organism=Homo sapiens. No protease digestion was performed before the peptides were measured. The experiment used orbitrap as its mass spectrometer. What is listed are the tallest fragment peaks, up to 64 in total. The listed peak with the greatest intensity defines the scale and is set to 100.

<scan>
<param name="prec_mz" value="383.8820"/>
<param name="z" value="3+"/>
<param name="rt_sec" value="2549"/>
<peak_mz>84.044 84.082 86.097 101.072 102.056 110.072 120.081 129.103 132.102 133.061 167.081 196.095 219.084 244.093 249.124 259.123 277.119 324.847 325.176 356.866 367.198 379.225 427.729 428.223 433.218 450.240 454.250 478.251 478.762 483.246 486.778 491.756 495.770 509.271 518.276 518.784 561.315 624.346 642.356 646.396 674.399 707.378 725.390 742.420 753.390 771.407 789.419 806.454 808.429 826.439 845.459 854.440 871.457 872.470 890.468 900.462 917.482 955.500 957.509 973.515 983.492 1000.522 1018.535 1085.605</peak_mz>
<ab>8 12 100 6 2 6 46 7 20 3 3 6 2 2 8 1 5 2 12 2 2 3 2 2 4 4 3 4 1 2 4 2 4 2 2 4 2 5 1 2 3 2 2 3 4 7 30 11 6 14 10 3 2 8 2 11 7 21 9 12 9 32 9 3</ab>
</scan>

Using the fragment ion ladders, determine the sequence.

Precursor at m/z 383.8820 and 3+, hence neutral mass 1148.624 Da.

In the b series, reading runs from the N-terminus and begins at a proton (1.007):
b2 277.119: +276.112 = tentatively E + F, order unknown
b3 433.218: +156.099 = R
b4 561.315: +128.097 = K
b5 674.399: +113.084 = L/I
b6 789.419: +115.020 = D
b7 917.482: +128.063 = Q
b8 1018.535: +101.053 = T
MH+ - H2O - last b ion: 113.09 = L/I

Reading, N- to C-terminus: [276.112]RKLDQTL (unresolved stretches are given as masses). Mass does not tell L from I, so L stands for either.

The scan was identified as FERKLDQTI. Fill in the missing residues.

The gap of 276.112 is FE, calculated 276.111.
Total: 1148.619 Da calculated, 1148.624 Da from the precursor.

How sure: 99%
Annotated peaks:
84.044 imm(E-H2O)
84.082 imm(K-NH3)
86.097 imm(L/I)
101.072 imm(Q)
102.056 imm(E)
120.081 imm(F)
132.102 y1
244.093 internal DQ
249.124 a2
277.119 b2
433.218 b3
450.240 b7-H2O^2+
561.315 b4
674.399 b5
771.407 b6-H2O
789.419 b6
900.462 b7-NH3
917.482 b7
1000.522 b8-H2O
1018.535 b8